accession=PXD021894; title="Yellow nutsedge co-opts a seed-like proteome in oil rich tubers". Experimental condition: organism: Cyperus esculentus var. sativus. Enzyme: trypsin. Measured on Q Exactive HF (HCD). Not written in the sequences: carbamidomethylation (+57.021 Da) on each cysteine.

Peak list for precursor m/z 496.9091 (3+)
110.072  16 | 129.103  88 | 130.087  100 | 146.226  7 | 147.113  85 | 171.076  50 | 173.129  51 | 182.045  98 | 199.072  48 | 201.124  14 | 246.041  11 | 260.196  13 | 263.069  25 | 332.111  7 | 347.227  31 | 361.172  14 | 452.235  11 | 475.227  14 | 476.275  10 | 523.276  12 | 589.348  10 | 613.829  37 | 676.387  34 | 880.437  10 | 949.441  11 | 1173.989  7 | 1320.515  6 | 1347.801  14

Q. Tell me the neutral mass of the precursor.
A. With 1.00728 as the proton mass, (m/z − 1.00728) × 3 = 1487.705 Da.

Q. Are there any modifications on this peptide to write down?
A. Yes, namely oxidation on M2.

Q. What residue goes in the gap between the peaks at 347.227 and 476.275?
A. Delta = 129.048; match: glutamate (E) (residue mass 129.043).

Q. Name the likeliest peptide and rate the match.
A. DM[+15.9949]AERGHSLESIK [confident]

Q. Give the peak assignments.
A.
| m/z | ion |
|---|---|
| 147.113 | y1 |
| 260.196 | y2 |
| 347.227 | y3 |
| 476.275 | y4 |
| 589.348 | y5 |
| 676.387 | y6 |
| 613.829 | y11²⁺ |
| 263.069 | b2 |
| 129.103 | y1-H2O |
| 130.087 | y1-NH3 |
| 199.072 | b2-CH4SO |
| 949.441 | b9-CH4SO |
| 173.129 | SL-CO internal |
| 201.124 | SL internal |
| 110.072 | imm(H) |

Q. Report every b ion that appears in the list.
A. b2.